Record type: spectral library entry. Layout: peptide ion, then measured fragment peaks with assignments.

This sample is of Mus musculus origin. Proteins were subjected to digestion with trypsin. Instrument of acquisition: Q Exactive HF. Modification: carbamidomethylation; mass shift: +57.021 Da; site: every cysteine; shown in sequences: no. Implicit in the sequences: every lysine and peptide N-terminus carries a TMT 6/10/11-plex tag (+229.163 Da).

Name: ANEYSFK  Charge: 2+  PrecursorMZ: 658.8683
110.0720 7
112.0875 3
120.0812 16 imm. F
133.0434 2
136.0759 14 imm. Y
158.0928 8
173.1500 6
175.1192 18
175.1566 3
176.1599 5
186.1240 2
186.1537 8
187.0719 2
188.1595 9
230.1705 100 whole tag
235.1445 6
244.0928 3
263.1388 2
273.2133 15 a1
278.1141 6
287.1920 5
301.2080 13 b1
344.1548 3
361.1830 2
376.2765 33 y1
387.2558 5 a2
406.2657 5
415.2503 16 b2
434.2616 5
445.2057 2
473.2561 2
474.2892 4
475.3450 2
477.3241 3
516.2988 17 a3
521.2921 2
523.3466 12 y2
544.2938 25 b3
546.2726 47
576.3908 6
608.3251 5
610.3779 16 y3
679.3627 7 a4
681.3764 5
707.3573 12 b4
709.3705 8
739.4594 2
750.3589 2
766.3906 5 a5
773.4401 8 y4
794.3894 11 b5
879.4045 6
902.4877 2 y5
941.4560 2 b6
959.4739 2
960.4782 2
1016.5256 5 y6
1087.5580 2
1158.6014 7
1159.6083 11
1160.5455 7
1161.6182 8
1162.5970 7
1163.5548 5
Confidence in the match: very strong, 99%

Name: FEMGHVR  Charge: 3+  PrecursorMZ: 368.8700
102.0555 15 imm. E
104.0534 13 imm. M
107.0497 5
110.0718 37 imm. H
116.0710 4
119.0494 3
120.0811 13 imm. F
136.0759 45
146.0602 5
157.1258 3
158.0927 7 y1-NH3
167.0932 4
173.1499 4
175.1191 28 y1
176.1600 5
178.0615 4
188.1598 4
191.0818 4
195.0879 15
206.1272 8 y3 2+
209.1395 4
229.1667 4
230.1603 7
230.1706 100 whole tag
233.0926 6
237.1347 4
241.1705 3
244.1579 5
247.1970 3
251.1029 33
257.1611 5 y2-NH3
274.1879 17 y2
293.2041 12
294.1564 4 int(GHV)
298.6662 3
301.2440 13
303.1789 4
311.6917 6
313.2439 4
316.2062 5
317.2025 5
327.0779 6
329.2388 40
342.2710 5
349.2440 12 a1
359.2137 4
367.2286 4
376.2762 31
377.2391 29 b1
386.2605 11
411.2472 7 y3
459.3130 10
468.2683 17 y4
478.2866 14 a2
487.3086 12
505.3199 8
506.2830 30 b2
509.3298 7
527.3400 3
528.3443 5
577.3572 4
599.3094 4 y5
637.3223 4 b3
694.3432 4 b4
Confidence in the match: strong, 90%

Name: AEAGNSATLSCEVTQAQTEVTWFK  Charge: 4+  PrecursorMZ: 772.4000
101.0715 10 imm. Q
102.0557 13 imm. E
110.0719 8
120.0814 16 imm. F
132.0811 9
159.0919 37 imm. W
183.1132 8 int(LS-H2O)
187.1445 8
201.1238 12 int(LS)
215.1281 12
230.1140 14 int(TQ)
230.1707 60 whole tag
231.0980 8 int(TE)
248.0704 10 int(SC)
260.1397 10
286.1037 7
290.0804 11 int(CE)
301.2080 14 b1
371.1907 33
376.2765 92 y1
377.1133 12 int(SCE)
380.1963 16
406.7092 8
430.2527 14 b2
447.3140 24
448.2289 8
448.7227 9
457.2316 16
466.2392 12
473.3302 8
489.3610 8
501.2881 14 b3
513.7755 11
523.3455 100 y2
558.3083 19 b4
560.3989 9
630.3668 28
672.3534 36 b5
685.4098 17
687.3354 27
701.4037 21
709.4252 41 y3
729.4118 9
729.9144 9
731.3940 11 a6
741.3754 16 b6-H2O
759.3854 32 b6
801.4201 8
802.4267 13 a7
810.4730 38 y4
830.4221 30 b7
852.4949 9
852.9990 18
853.5019 25
887.4439 8
909.5431 11 y5
913.4594 41 b8-H2O
930.4637 15
931.4714 48 b8
1026.5449 8 b9-H2O
1038.5804 7 y6
1044.5540 17 b9
1131.5841 8 b10
1139.6285 9 y7
Confidence in the match: very strong, 99%

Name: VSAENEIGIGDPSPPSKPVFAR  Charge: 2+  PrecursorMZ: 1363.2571
173.1500 4
175.1192 12 y1
176.1599 3
186.1531 4
188.1599 5
230.1705 82 whole tag
244.0932 3 int(EN)
246.1564 3 y2
301.2440 30 a1
329.2388 35 b1
388.2761 5 a2
393.2246 4 y3
398.2609 3 b2-H2O
416.2711 31 b2
459.3136 10 a3
469.2982 3 b3-H2O
487.3084 21 b3
531.2064 3
588.3566 12 a4
589.3474 25 y5
611.4094 4
614.3752 10
616.3513 32 b4
639.4039 9 int(PPSK)
702.3995 5 a5
706.4178 8 y11 2+
730.3947 28 b5
732.3877 3
805.4781 2
823.4890 10 int(PSPPSK)
831.4429 27 a6
835.5264 3 int(PPSKPV)
841.4248 3 b6-H2O
842.4136 3 b6-NH3
858.4343 2
859.4376 61 b6
944.5254 7 a7
946.6070 4 y6
972.5219 19 b7
1029.5432 26 b8
1033.6407 2 y7
1053.6311 3
1071.6487 4
1113.6682 3 y8-NH3
1114.6355 5 a9
1130.6913 6 y8
1142.6295 7 b9
1167.7043 3
1199.6478 3 b10
1210.7200 12 y9-NH3
1227.7435 21 y9
1237.7087 4
1254.7070 4
1255.7104 5
1297.6425 3 b11-NH3
1314.6680 18 b11
1381.8173 3
1393.8203 5 y11-H2O
1394.8109 11 y11-NH3
1411.8286 100 y11
1583.8744 3 y13
1584.8783 4 y13 13C
1753.9874 3 y15
1754.9860 5 y15 13C
Confidence in the match: very strong, 99%